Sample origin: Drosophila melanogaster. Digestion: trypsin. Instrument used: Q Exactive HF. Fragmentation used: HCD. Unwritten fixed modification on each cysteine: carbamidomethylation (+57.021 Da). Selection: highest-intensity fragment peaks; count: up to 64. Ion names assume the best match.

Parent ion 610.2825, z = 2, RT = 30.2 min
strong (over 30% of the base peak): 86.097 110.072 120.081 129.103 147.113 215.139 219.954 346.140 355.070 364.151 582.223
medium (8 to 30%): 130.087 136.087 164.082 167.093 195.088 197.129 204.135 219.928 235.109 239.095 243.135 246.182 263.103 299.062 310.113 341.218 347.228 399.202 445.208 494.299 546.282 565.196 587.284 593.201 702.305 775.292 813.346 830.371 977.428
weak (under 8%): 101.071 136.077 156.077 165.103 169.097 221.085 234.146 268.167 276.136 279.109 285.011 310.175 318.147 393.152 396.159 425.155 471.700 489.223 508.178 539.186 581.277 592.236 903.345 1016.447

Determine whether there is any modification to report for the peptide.
No, none.

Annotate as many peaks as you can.
mz,ion
86.097,Imm-L/I
101.071,Imm-Q
110.072,Imm-H
120.081,Imm-F
129.103,y1-H2O
130.087,y1-NH3
147.113,y1
215.139,a2
243.135,b2
399.202,y3
489.223,y8++
587.284,y5
702.305,y6
813.346,y7-NH3
830.371,y7
977.428,y8

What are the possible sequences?
EIFQDSTHDK, probability 99%